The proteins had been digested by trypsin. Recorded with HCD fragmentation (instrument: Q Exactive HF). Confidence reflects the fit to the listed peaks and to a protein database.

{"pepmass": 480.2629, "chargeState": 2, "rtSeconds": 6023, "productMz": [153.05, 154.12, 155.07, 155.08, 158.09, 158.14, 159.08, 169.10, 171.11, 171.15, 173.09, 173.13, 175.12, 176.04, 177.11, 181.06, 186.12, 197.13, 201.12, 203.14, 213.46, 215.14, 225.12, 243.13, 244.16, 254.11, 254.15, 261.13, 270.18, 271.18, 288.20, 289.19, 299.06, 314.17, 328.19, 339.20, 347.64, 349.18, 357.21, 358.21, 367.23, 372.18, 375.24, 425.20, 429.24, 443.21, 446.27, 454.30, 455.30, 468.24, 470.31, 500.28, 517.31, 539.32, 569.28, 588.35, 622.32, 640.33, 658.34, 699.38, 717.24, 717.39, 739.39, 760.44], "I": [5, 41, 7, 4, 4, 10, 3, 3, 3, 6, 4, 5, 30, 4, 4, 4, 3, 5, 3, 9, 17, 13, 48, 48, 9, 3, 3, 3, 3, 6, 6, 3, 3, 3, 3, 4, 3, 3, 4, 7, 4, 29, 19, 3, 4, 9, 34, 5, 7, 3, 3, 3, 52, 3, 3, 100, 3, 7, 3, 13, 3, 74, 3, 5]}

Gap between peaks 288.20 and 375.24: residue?
Subtraction gives 87.04, which matches the residue mass of serine (S) (87.03).

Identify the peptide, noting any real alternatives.
(+42.01)-SIEAAASLR, probability 99%

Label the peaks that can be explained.
* 158.09 = y1-NH3
* 159.08 = internal-AS
* 173.13 = internal-SL-CO
* 175.12 = y1
* 201.12 = internal-SL
* 215.14 = a2
* 225.12 = b2-H2O
* 243.13 = b2
* 271.18 = y2-NH3
* 288.20 = y2
* 314.17 = internal-IEA
* 358.21 = y3-NH3
* 372.18 = b3
* 375.24 = y3
* 425.20 = b4-H2O
* 429.24 = y4-NH3
* 443.21 = b4
* 446.27 = y4
* 500.28 = y5-NH3
* 517.31 = y5
* 588.35 = y6
* 699.38 = y7-H2O
* 717.39 = y7

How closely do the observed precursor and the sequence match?
A theoretical m/z of 480.2615 puts the error at +3.0 ppm.

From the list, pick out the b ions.
b2, b3 and b4.